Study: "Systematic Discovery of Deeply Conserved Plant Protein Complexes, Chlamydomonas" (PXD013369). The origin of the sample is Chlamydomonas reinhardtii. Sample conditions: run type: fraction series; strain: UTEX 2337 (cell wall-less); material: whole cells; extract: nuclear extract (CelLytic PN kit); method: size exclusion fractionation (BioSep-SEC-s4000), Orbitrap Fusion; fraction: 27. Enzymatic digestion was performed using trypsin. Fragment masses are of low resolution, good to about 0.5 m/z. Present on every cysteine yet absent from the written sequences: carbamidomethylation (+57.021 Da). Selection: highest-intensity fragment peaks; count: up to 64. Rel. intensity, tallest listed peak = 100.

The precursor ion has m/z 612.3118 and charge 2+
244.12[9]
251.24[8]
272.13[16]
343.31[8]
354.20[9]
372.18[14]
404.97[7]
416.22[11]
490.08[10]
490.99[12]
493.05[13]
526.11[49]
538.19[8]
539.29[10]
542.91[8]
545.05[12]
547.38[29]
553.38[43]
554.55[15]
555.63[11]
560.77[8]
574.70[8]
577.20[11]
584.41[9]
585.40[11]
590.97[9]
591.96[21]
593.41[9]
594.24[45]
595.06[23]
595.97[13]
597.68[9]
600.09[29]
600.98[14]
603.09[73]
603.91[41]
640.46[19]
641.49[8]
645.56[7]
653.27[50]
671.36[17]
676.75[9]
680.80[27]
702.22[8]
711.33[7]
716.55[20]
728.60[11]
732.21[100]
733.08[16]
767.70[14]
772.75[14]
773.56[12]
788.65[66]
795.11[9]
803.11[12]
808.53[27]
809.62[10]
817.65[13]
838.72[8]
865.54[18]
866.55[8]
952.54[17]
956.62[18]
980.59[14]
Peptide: GWDGPASPLAPR
Posterior probability: 0.99
Mass error: -0.3 ppm; Share of listed intensity explained: 33%; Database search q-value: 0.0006; Source protein: Uncharacterized protein (CHLRE_07g349300v5, A0A2K3DL63); Residues: 369-380; Measured neutral mass: 1222.609 Da; Order not shown by the fragments: G1-W2, P8-L9, P11-R12
Marked peaks: 603.09: prec-H2O++; 653.27: b7-H2O; 553.38: y5; 808.53: y8; 640.46: y6; 865.54: y9; 952.54: b10; 671.36: b7; 272.13: y2; 554.55: y5 M+1; 980.59: y10; 490.99: y10++; 416.22: b4; 809.62: y8 M+1; 584.41: b6; 244.12: b2; 641.49: y6 M+1; 866.55: y9 M+1; 343.31: y3; 711.33: y7; 404.97: y8++